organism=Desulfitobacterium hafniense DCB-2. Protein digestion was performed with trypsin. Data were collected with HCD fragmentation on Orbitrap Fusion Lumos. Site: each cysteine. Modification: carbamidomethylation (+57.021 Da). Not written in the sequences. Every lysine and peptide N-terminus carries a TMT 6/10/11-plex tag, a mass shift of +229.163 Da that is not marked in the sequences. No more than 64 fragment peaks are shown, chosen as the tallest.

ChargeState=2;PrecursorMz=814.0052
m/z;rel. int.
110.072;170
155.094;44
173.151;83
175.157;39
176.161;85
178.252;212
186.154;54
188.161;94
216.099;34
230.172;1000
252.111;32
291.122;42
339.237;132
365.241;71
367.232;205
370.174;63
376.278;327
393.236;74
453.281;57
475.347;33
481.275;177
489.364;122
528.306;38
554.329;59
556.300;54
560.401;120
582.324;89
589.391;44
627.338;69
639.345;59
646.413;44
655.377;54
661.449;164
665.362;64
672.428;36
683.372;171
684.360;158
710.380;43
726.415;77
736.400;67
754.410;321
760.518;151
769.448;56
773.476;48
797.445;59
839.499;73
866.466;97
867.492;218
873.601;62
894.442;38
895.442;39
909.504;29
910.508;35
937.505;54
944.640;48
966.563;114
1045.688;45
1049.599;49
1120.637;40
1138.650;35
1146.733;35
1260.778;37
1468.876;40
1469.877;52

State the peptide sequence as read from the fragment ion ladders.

Charge 2+ and m/z 814.0052 put the neutral mass of the precursor at 1625.996 Da.

y series | from C-terminus | start H2O + H+ (19.018):
y1 376.278: +357.260 = K(+229.16)
y2 489.364: +113.086 = L/I
y3 560.401: +71.037 = A
y4 661.449: +101.048 = T
y5 760.518: +99.069 = V
y6 873.601: +113.083 = L/I
y7 944.640: +71.039 = A
y8 1045.688: +101.048 = T
y9 1146.733: +101.045 = T
y10 1260.778: +114.045 = N
Taking the last y ion from MH+ leaves 366.23 = H with the terminal +229.16

b series, read from the N-terminus, starting from a proton (1.007):
b1 367.232: +366.225 = H with the terminal +229.16
b2 481.275: +114.043 = N
b3 582.324: +101.049 = T
b4 683.372: +101.048 = T
b5 754.410: +71.038 = A
b6 867.492: +113.082 = L/I
b7 966.563: +99.071 = V
b9 1138.650: +172.087 = maybe A + T; order not shown
From the final b ion to the full peptide (MH+, water subtracted): 470.34 = maybe K(+229.16) + L/I; order not shown

The matched peptide reads HNTTAIVTALK and has a calculated mass of 1625.987 Da. Telling L from I takes more than these masses.

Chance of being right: 0.99
Marked peaks: 376.28 = y1+ | 489.36 = y2+ | 560.40 = y3+ | 661.45 = y4+ | 760.52 = y5+ | 873.60 = y6+ | 944.64 = y7+ | 1045.69 = y8+ | 1146.73 = y9+ | 1260.78 = y10+ | 367.23 = b1+ | 481.28 = b2+ | 582.32 = b3+ | 683.37 = b4+ | 754.41 = b5+ | 867.49 = b6+ | 966.56 = b7+ | 1138.65 = b9+ | 665.36 = b4-H2O+ | 736.40 = b5-H2O+ | 1049.60 = b8-H2O+ | 1120.64 = b9-H2O+ | 339.24 = a1+ | 453.28 = a2+ | 554.33 = a3+ | 655.38 = a4+ | 726.42 = a5+ | 839.50 = a6+ | 216.10 = internal-NT | 110.07 = immonium H | 230.17 = whole tag